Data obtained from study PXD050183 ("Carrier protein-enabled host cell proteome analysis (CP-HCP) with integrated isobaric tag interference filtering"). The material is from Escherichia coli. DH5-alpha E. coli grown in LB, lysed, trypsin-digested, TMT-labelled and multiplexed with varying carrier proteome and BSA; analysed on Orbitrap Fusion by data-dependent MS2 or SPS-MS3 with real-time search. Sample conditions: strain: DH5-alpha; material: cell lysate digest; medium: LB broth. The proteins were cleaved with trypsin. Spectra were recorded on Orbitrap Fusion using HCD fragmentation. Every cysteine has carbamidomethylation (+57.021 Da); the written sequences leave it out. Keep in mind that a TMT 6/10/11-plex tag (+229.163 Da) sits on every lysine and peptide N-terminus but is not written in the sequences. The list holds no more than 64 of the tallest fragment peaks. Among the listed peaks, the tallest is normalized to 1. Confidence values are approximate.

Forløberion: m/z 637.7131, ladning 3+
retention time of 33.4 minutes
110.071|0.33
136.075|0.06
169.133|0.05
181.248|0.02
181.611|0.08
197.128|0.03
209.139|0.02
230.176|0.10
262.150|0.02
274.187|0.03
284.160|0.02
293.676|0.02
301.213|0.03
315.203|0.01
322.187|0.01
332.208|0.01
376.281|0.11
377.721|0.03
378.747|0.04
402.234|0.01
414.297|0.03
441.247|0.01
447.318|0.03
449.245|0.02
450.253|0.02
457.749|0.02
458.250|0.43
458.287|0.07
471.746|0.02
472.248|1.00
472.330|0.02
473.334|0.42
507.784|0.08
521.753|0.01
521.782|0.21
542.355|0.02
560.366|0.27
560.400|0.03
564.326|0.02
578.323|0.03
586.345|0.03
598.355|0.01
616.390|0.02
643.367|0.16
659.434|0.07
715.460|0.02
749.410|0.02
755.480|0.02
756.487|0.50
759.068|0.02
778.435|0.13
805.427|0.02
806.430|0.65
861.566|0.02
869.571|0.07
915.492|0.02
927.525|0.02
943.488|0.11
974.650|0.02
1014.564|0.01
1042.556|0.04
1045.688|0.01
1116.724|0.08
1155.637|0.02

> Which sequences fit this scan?
1) LDQGYHVIPVSPK 99%

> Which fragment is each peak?
376.281 y1; 473.334 y2; 560.366 y3; 659.434 y4; 756.487 y5; 378.747 y5(2+); 869.571 y6; 458.287 b2; 586.345 b3; 643.367 b4; 806.430 b5; 943.488 b6; 472.248 b6(2+); 1042.556 b7; 521.782 b7(2+); 1155.637 b8; 578.323 b8(2+); 542.355 y3-18; 778.435 a5; 915.492 a6; 1014.564 a7; 169.133 int PV-28; 197.128 int PV; 284.160 int PVS; 110.071 immonium H; 136.075 immonium Y

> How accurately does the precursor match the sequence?
A theoretical m/z of 637.7083 puts the error at +7.5 ppm.

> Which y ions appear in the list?
y1, y2, y3, y4, y5 and y6.